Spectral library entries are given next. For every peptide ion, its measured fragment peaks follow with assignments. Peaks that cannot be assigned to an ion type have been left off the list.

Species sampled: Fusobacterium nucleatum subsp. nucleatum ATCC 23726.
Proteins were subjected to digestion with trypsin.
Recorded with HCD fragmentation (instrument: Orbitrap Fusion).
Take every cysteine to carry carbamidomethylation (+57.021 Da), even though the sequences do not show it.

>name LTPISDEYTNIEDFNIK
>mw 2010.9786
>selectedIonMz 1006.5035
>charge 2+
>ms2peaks
187.14 (42)(a2) 197.13 (30)(b2-H2O) 215.14 (35)(b2) 260.20 (39)(y2) 294.18 (47)(b3-H2O) 298.18 (60)(int(PIS)) 312.19 (17)(b3) 332.11 (36)(int(SDE))
357.22 (17)(y3-NH3) 374.24 (57)(y3) 377.15 (22)(int(DFN)) 413.20 (81)(int(PISD)) 521.31 (94)(y4) 542.25 (47)(int(PISDE)) 636.34 (63)(y5) 705.31 (30)(int(PISDEY))
765.38 (88)(y6) 878.47 (43)(y7) 992.51 (52)(y8) 1093.56 (87)(y9) 1256.62 (48)(y10) 1385.66 (29)(y11) 1500.69 (29)(y12) 1587.73 (100)(y13)
1700.81 (16)(y14)
//
Certainty: fairly confident

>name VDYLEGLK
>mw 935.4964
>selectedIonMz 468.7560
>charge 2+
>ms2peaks
129.10 (38)(y1-H2O) 130.09 (27)(y1-NH3) 136.08 (100)(Imm-Y) 143.12 (17)(int(GL-CO)) 147.11 (65)(y1) 171.11 (4)(int(GL)) 187.07 (10)(int(EG)) 187.11 (55)(a2)
215.10 (34)(b2) 215.14 (6)(int(LE-CO)) 242.19 (5)(y2-H2O) 243.13 (18)(int(LE)) 249.16 (37)(int(YL-CO)) 251.10 (36)(int(DY-CO)) 260.20 (23)(y2) 277.16 (23)(int(YL))
279.10 (49)(int(DY)) 300.16 (45)(int(LEG)) 317.22 (97)(y3) 392.18 (13)(int(DYL)) 406.20 (3)(int(YLE)) 413.24 (4)(int(LEGL)) 428.25 (36)(y4-H2O) 446.26 (58)(y4)
463.22 (13)(int(YLEG)) 559.35 (41)(y5) 722.41 (48)(y6) 819.43 (5)(y7-H2O) 837.44 (40)(y7)
//
Certainty: confident

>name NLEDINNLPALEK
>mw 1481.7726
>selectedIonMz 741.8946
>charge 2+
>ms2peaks
129.10 (12)(y1-H2O) 130.09 (7)(y1-NH3) 141.10 (6)(int(PA-CO)) 147.11 (14)(y1) 169.10 (11)(int(PA)) 200.14 (94)(a2) 201.12 (11)(int(DI-CO)) 211.11 (12)(b2-NH3)
228.13 (38)(b2) 229.09 (9)(int(NN)) 229.12 (6)(int(DI)) 243.13 (7)(int(LE)) 258.15 (11)(y2-H2O) 276.16 (11)(y2) 282.18 (13)(int(LPA)) 340.15 (9)(b3-NH3)
342.18 (12)(int(INN)) 357.18 (14)(b3) 358.16 (9)(int(LED)) 389.24 (13)(y3) 411.22 (19)(int(PALE)) 455.18 (6)(b4-NH3) 460.28 (6)(y4) 472.20 (13)(b4)
539.32 (6)(y5-H2O) 557.33 (100)(y5) 670.42 (13)(y6) 784.46 (9)(y7) 898.50 (18)(y8) 1011.59 (6)(y9) 1126.61 (10)(y10) 1255.65 (8)(y11)
//
Certainty: confident

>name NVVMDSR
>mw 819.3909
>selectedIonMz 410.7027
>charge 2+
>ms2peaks
88.04 (6)(Imm-D) 104.05 (10)(Imm-M) 112.09 (3)(Imm-R-NH3) 158.09 (9)(y1-NH3) 175.12 (15)(y1) 186.12 (74)(a2) 203.07 (2)(int(DS)) 203.12 (6)(int(VM-CO))
214.12 (12)(b2) 231.12 (2)(int(VM)) 244.14 (3)(y2-H2O) 245.13 (9)(y2-NH3) 247.08 (3)(int(MD)) 262.15 (100)(y2) 346.14 (2)(int(VMD)) 360.15 (6)(y3-NH3)
377.18 (9)(y3) 491.19 (3)(y4-NH3) 508.22 (17)(y4) 607.29 (29)(y5) 706.36 (2)(y6)
//
Certainty: confident